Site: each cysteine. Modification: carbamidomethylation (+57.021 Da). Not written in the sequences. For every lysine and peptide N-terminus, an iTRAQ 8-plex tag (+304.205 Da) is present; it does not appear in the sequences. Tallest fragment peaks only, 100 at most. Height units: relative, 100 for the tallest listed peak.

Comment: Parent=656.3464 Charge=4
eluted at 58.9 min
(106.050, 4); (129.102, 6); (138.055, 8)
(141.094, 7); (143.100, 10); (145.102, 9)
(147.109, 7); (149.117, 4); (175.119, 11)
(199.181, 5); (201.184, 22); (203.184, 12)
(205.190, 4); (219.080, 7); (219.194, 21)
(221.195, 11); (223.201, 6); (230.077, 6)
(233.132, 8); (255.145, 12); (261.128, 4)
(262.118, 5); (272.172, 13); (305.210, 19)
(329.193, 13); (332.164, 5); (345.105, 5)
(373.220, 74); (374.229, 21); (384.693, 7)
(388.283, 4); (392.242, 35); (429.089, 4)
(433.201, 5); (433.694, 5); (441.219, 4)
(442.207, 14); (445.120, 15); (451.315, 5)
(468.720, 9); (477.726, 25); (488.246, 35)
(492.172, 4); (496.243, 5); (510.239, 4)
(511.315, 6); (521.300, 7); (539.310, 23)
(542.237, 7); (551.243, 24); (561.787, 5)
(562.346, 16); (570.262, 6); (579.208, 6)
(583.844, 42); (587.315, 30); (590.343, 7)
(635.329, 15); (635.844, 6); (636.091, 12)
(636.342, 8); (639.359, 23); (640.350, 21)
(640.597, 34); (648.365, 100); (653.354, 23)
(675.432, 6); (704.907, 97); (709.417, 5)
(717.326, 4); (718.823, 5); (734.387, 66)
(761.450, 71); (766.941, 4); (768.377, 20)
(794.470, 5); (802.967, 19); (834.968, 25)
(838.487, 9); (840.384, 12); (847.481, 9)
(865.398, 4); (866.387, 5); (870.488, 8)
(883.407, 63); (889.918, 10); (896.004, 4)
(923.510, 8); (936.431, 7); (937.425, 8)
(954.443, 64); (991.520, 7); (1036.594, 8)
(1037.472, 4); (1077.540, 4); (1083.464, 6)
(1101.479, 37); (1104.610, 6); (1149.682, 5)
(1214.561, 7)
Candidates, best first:
1. SFNDDAM(+15.99)LIEKFVDTPR, 0.99
PTMs: oxidation on M7
Formula: C102[13C]14H184N28[15N]2O36S
Calculated monoisotopic mass: 2621.3621 Da
Error: -2.1 ppm
Protein match: Methylcrotonoyl-CoA carboxylase subunit alpha, mitochondrial (Mccc1, Q5I0C3)
Measured neutral mass: 2621.356 Da
Interpreted peaks:
175.119	y1
272.172	y2
373.220	y3
488.246	y4
587.315	y5
734.387	y6
583.844	y7²⁺
648.365	y8²⁺
704.907	y9²⁺
761.450	y10²⁺
834.968	y11²⁺
870.488	y12²⁺
392.242	b1
539.310	b2
653.354	b3
768.377	b4
883.407	b5
954.443	b6
1101.479	b7
1214.561	b8
255.145	y2-NH3
639.359	y8-H2O²⁺
802.967	y11-CH4SO²⁺
838.487	y12-CH4SO²⁺
521.300	b2-H2O
865.398	b5-H2O
866.387	b5-NH3
936.431	b6-H2O
937.425	b6-NH3
1037.472	b7-CH4SO
1083.464	b7-H2O
511.315	a2
640.350	prec-CH4SO⁴⁺
219.080	int. AM(+15.99)
230.077	int. ND
233.132	int. M(+15.99)L-CO
261.128	int. M(+15.99)L
262.118	int. FN
332.164	int. AM(+15.99)L
345.105	int. NDD
492.172	int. FNDD
562.346	int. EK
675.432	int. IEK
709.417	int. EKF
794.470	int. KFVD
305.210	tag ion
374.229	y3 iso1
640.597	prec-CH4SO⁴⁺ iso1

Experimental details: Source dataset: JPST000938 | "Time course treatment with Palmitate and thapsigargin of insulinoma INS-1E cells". Sample organism: Rattus rattus. Experimental condition: material: INS-1E insulinoma cells; strain: INS-1E. enzyme=trypsin. Fragmentation by HCD; spectra measured on LTQ Orbitrap Velos.